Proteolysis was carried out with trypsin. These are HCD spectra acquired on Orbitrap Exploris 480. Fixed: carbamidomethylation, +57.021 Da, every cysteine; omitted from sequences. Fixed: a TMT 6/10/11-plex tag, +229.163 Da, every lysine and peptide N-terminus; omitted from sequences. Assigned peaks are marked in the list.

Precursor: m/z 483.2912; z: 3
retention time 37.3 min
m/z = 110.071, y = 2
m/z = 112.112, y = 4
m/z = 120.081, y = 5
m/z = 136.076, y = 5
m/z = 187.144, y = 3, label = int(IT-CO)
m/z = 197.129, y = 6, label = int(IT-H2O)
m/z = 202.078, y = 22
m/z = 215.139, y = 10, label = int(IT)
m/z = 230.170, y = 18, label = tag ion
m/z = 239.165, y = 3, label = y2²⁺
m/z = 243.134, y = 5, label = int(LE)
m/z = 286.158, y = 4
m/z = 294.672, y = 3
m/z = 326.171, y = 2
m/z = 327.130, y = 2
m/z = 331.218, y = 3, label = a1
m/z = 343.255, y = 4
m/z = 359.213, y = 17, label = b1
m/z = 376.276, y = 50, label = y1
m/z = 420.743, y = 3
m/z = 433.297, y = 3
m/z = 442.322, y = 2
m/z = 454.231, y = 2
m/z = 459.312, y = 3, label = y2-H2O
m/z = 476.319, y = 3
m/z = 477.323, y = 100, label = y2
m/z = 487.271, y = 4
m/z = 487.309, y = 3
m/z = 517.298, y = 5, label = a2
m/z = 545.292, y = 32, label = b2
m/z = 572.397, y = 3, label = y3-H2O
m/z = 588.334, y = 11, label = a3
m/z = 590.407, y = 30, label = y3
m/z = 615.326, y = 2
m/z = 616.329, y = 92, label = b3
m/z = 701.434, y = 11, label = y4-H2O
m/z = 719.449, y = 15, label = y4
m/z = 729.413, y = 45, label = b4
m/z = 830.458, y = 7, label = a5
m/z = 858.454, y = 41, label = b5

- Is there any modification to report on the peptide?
  No reportable modification.

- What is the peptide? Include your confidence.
  EWALEITK, 0.99

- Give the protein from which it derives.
  DNA ligase (ATP) (EG352_03040, A0AAD0YTD9, Chryseobacterium indologenes), residues 59 to 66.